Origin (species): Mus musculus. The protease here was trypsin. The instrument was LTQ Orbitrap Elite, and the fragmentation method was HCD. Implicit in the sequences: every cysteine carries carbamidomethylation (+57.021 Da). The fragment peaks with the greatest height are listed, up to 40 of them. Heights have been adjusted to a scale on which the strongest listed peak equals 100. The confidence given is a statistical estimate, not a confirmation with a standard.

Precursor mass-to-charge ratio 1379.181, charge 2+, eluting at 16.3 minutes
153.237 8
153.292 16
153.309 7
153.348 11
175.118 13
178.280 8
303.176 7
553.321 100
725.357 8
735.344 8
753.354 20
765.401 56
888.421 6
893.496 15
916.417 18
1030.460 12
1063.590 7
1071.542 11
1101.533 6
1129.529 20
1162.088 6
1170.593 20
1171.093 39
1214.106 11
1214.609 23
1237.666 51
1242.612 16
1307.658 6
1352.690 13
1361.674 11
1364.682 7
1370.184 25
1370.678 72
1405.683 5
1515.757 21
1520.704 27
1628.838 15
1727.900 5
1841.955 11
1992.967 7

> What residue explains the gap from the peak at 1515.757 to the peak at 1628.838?
The difference is 113.081, which corresponds to leucine or isoleucine (L/I), residue mass 113.084.

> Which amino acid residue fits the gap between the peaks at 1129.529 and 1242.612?
A difference of 113.083 is observed; it matches leucine or isoleucine (L/I), residue mass 113.084.

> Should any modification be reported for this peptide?
None.

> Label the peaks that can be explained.
175.118: y1 +R, 303.176: y2 +Q, 553.321: y4 +HI, 765.401: y6 +PD, 893.496: y7 +K, 1237.666: y11, 1352.690: y12 +D, 1515.757: y13 +Y, 1628.838: y14 +I, 1727.900: y15 +V, 1841.955: y16 +N, 1071.542: y18++ +HY, 1170.593: y20++ +PT, 1214.106: y21++ +S, 753.354: b8, 916.417: b9 +Y, 1030.460: b10 +N, 1129.529: b11 +V, 1242.612: b12 +I, 1405.683: b13 +Y, 1520.704: b14 +D, 1992.967: b19, 1162.088: y20-NH3++, 735.344: b8-H2O, 725.357: a8, 888.421: a9, 1101.533: a11, 1214.609: a12, 1370.184: parent-H2O++, 1370.678: parent-NH3++, 1171.093: y20++ M+1

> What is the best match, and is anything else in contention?
- SGSVSPTHYNVIYDSSGLKPDHIQR (confidence 99%)

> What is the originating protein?
Piwi-like protein 1 (Piwil1, Q9JMB7), residues 787 to 811.

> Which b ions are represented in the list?
b8, b9, b10, b11, b12, b13, b14 and b19.

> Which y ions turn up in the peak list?
y1, y2, y4, y6, y7, y11, y12, y13, y14, y15, y16, y18, y20 and y21.